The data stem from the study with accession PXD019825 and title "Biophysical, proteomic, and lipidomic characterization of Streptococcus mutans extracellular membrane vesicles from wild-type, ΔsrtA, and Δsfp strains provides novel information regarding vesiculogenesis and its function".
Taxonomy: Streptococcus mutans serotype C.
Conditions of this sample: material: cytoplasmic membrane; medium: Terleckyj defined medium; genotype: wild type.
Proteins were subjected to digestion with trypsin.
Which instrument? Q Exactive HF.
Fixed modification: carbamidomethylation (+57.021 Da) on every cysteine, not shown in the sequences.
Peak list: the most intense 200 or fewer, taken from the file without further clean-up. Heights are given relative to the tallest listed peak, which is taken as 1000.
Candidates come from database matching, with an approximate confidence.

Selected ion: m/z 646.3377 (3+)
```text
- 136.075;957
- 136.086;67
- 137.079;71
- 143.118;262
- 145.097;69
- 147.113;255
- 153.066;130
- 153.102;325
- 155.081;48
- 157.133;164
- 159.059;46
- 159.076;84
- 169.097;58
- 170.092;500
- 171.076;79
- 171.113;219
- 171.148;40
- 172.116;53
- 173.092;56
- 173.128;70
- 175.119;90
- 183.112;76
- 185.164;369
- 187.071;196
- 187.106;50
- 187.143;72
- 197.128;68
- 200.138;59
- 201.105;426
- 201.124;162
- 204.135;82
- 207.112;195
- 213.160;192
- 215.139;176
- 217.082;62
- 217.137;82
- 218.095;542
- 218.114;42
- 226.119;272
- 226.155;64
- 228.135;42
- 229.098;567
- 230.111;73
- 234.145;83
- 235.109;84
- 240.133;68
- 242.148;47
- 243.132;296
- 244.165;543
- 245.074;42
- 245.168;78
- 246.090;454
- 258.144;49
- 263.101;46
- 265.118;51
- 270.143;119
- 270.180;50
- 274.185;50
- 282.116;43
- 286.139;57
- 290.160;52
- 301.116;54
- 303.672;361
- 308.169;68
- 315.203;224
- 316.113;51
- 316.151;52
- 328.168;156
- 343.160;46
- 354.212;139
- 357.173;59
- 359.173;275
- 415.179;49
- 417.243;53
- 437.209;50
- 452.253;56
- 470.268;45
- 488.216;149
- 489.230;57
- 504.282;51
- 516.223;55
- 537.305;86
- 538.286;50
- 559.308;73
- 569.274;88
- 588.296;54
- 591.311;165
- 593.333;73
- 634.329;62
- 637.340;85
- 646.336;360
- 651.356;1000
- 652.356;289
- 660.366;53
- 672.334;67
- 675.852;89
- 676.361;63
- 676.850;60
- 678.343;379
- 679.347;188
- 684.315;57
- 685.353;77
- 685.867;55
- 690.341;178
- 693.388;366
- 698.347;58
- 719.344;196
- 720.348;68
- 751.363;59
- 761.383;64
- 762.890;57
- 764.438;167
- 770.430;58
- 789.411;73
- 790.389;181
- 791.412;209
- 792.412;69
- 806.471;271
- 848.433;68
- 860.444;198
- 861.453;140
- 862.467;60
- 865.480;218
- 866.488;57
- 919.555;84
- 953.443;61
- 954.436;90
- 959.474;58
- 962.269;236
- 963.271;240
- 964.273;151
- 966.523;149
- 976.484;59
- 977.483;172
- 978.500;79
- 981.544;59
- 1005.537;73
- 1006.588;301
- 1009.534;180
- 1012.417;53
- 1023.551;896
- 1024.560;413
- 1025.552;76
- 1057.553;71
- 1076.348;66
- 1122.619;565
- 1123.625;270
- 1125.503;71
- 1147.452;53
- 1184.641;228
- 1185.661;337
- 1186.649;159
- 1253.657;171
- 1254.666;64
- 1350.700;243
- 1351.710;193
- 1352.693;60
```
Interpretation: NMIEVPMVGTTIPHE[+14.0157]VR
Probability: 85%
Also possible: none of these 15%
PTMs: methylation on E15
Formula: C84H141N23O25S2
Theoretical neutral mass: 1935.9910 Da
Matched intensity: 31%
Bond coverage: 14 of 16
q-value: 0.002
Observed mass: 1935.991 Da
Order not fixed by the main ion series: N1-M2, P13-H14
Peak identities:
m/z 175.119: y1+
m/z 274.185: y2+
m/z 417.243: y3+
m/z 651.356: y5+
m/z 764.438: y6+
m/z 865.480: y7+
m/z 966.523: y8+
m/z 1023.551: y9+
m/z 1122.619: y10+
m/z 1253.657: y11+
m/z 1350.700: y12+
m/z 675.852: y12++
m/z 246.090: b2+
m/z 359.173: b3+
m/z 488.216: b4+
m/z 634.329: y5-NH3+
m/z 1005.537: y9-H2O+
m/z 569.274: b5-H2O+
m/z 953.443: b9-H2O+
m/z 954.436: b9-NH3+
m/z 218.095: a2+
m/z 646.336: precursor+++
m/z 240.133: internal VGT-H2O
m/z 258.144: internal VGT
m/z 328.168: internal VPM
m/z 652.356: y5+ iso1
m/z 866.488: y7+ iso1
m/z 1024.560: y9+ iso1
m/z 1123.625: y10+ iso1
m/z 1254.666: y11+ iso1
m/z 1351.710: y12+ iso1